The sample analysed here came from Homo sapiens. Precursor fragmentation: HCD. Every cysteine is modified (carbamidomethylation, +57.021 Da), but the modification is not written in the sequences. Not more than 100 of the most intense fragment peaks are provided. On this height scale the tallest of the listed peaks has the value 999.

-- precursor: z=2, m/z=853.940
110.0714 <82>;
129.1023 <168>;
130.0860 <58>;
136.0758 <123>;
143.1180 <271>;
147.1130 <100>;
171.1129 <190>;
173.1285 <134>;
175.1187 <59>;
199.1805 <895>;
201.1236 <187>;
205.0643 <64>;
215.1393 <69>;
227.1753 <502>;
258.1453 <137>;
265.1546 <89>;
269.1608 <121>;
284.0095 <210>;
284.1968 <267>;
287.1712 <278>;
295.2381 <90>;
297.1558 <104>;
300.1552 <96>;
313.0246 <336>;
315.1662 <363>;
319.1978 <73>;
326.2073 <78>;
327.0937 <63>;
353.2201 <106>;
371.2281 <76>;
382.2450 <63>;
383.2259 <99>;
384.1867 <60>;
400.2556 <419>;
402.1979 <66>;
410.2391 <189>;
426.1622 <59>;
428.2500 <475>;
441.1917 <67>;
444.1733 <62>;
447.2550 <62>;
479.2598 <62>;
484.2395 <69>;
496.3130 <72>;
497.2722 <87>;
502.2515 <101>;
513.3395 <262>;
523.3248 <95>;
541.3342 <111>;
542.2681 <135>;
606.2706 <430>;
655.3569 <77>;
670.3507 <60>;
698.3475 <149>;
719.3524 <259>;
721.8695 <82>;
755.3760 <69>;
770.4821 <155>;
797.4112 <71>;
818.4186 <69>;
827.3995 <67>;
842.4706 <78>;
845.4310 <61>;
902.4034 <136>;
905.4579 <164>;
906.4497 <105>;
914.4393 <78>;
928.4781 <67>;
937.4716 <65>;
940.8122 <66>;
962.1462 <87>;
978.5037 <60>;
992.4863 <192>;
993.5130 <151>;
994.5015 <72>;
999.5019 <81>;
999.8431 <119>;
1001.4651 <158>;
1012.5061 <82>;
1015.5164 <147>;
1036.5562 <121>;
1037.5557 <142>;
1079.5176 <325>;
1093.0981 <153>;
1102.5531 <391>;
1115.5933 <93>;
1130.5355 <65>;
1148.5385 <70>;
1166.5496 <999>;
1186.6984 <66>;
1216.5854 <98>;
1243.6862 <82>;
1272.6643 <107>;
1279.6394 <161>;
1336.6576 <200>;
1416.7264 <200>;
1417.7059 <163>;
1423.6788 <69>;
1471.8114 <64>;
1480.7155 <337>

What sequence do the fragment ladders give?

The neutral mass is 1705.865 Da for the 2+ precursor at m/z 853.940.

The y ladder begins at 19.018 (water plus a proton) and is read from the C-terminus:
y2 265.1546: +246.1368 = a gap consistent with F + V
y? 606.2706: +341.1160 = a stretch of undetermined residues
y? 719.3524: +113.0818 = L/I
y? 818.4186: +99.0662 = V
y? 905.4579: +87.0393 = S
y? 992.4863: +87.0284 = S
y? 1079.5176: +87.0313 = S
y? 1166.5496: +87.0320 = S
y? 1279.6394: +113.0898 = L/I
y? 1336.6576: +57.0182 = G
y? 1423.6788: +87.0212 = S
y? 1480.7155: +57.0367 = G
Last y -> MH+ (whole peptide): 226.16 = maybe L/I + L/I

The b series is read from the N-terminus and starts from a proton (1.007):
b2 227.1753: +226.1680 = maybe L/I + L/I
b3 284.1968: +57.0215 = G
b4 371.2281: +87.0313 = S
b5 428.2500: +57.0219 = G
b6 541.3342: +113.0842 = L/I

The steps fix {226.1680}GSGLSSSSVL{341.1160}{246.1368}, where a mass stands for residues that they leave open. Read L as L or I.

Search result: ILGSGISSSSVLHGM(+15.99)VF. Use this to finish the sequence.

226.1680 = IL (calculated 226.168)
341.1160 = HGM(+15.99) (calculated 341.116)
246.1368 = VF (calculated 246.137)
Whole peptide: calculated 1705.871 Da, measured 1705.865.

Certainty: firm, 99%
What each peak is: 110.0714 imm H; 143.1180 internal LG-CO; 171.1129 internal LG; 173.1285 internal IS-CO; 199.1805 a2+; 201.1236 internal IS; 205.0643 internal GM(+15.99); 227.1753 b2+; 258.1453 internal LGS; 265.1546 y2+; 284.1968 b3+; 315.1662 internal LGSG; 353.2201 b4-H2O+; 371.2281 b4+; 400.2556 a5+; 410.2391 b5-H2O+; 428.2500 b5+; 441.1917 internal HGM(+15.99)V; 513.3395 a6+; 523.3248 b6-H2O+; 541.3342 b6+; 542.2681 y5-CH4SO+; 606.2706 y5+; 655.3569 y6-CH4SO+; 719.3524 y6+; 721.8695 b15++; 818.4186 y7+; 845.4310 parent-NH3++; 905.4579 y8+; 992.4863 y9+; 1015.5164 y10-CH4SO+; 1079.5176 y10+; 1102.5531 y11-CH4SO+; 1148.5385 y11-H2O+; 1166.5496 y11+; 1272.6643 y13-CH4SO+; 1279.6394 y12+; 1336.6576 y13+; 1423.6788 y14+; 1480.7155 y15+